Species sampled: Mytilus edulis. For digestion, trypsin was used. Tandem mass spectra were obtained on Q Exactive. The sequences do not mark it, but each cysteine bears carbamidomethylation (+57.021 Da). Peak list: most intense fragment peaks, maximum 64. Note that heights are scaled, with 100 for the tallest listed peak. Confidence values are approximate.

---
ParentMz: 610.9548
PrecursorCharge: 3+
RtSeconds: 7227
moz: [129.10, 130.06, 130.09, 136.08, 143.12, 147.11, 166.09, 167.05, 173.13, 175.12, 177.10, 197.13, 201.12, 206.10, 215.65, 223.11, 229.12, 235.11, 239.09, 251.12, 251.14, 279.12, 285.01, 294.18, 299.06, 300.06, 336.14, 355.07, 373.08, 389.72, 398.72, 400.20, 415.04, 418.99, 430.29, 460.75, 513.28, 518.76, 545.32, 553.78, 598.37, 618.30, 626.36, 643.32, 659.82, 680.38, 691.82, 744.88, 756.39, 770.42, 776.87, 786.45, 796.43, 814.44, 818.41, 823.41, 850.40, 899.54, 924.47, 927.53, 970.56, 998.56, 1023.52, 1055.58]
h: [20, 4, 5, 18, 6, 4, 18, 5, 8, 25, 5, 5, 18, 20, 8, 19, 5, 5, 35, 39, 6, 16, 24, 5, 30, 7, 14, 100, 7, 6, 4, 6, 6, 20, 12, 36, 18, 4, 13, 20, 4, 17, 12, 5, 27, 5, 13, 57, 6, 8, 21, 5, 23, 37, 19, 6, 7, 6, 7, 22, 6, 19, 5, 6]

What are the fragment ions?
y1 = 175.12; y3 = 430.29; y3^2 = 215.65; y4 = 545.32; y7^2 = 460.75; y9^2 = 553.78; y10^2 = 618.30; y11^2 = 691.82; y13^2 = 776.87; y14^2 = 850.40; b2 = 279.12; b3 = 336.14; y5-NH3 = 643.32; y6-NH3 = 756.39; y11-CH4SO^2 = 659.82; y13-CH4SO^2 = 744.88; y14-CH4SO^2 = 818.41; a2 = 251.12

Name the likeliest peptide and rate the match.
MFGLM[Oxidation]EADFLDDVRR (confidence 0.99)

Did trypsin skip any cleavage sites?
Total missed: 1 (after R14).

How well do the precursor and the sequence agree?
Error in ppm: -0.8 (calculated m/z 610.9553).

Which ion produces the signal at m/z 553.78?
For m/z 553.78, the assignment is y9^2: the last 9 residues (ADFLDDVRR), charge 2+.

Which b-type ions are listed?
b2 and b3.